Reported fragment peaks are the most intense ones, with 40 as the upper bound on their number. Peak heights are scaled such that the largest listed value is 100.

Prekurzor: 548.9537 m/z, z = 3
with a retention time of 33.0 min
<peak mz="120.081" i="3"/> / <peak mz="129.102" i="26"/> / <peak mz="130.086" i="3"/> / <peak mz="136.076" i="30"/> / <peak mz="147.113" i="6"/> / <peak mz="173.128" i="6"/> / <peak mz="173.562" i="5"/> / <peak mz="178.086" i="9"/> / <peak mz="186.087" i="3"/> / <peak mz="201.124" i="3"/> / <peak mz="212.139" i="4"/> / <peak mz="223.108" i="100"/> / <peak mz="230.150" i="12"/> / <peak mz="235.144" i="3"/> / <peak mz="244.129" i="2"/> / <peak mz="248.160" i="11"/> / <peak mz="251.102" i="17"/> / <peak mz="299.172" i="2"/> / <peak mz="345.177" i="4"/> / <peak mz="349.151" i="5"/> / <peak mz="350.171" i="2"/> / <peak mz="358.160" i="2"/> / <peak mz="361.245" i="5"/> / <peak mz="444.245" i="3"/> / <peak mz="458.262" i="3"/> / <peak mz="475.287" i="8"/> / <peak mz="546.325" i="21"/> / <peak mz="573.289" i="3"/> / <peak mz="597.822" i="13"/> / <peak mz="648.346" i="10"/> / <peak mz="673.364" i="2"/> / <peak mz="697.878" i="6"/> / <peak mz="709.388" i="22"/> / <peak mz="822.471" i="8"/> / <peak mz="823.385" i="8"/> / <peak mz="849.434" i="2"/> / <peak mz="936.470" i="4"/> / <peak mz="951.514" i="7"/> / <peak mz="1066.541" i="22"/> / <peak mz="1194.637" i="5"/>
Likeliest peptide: SYVTKDELYANLTK
Confidence: 99%
Alternatives: -
Modified residues: none; Explained intensity: 92%; Bonds covered: 12 of 13; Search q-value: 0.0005; Neutral mass: 1643.839 Da; Residues whose order the peaks leave open: S1-Y2
Interpreted peaks: 129.102 y1-H2O, 130.086 y1-NH3, 136.076 imm. Y, 147.113 y1, 173.128 internal VT-CO, 186.087 internal AN, 201.124 internal VT, 223.108 a2, 230.150 y2-H2O, 244.129 internal KD, 248.160 y2, 251.102 b2, 299.172 internal ANL, 345.177 internal TKD, 349.151 internal YAN, 350.171 b3, 358.160 internal DEL, 361.245 y3, 444.245 internal VTKD, 458.262 y4-NH3, 475.287 y4, 546.325 y5, 597.822 y10²⁺, 648.346 y11²⁺, 697.878 y12²⁺, 709.388 y6, 822.471 y7, 823.385 b7, 936.470 b8, 951.514 y8, 1066.541 y9, 1194.637 y10

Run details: The proteins had been digested by trypsin. Tandem mass spectra were obtained on Orbitrap Fusion.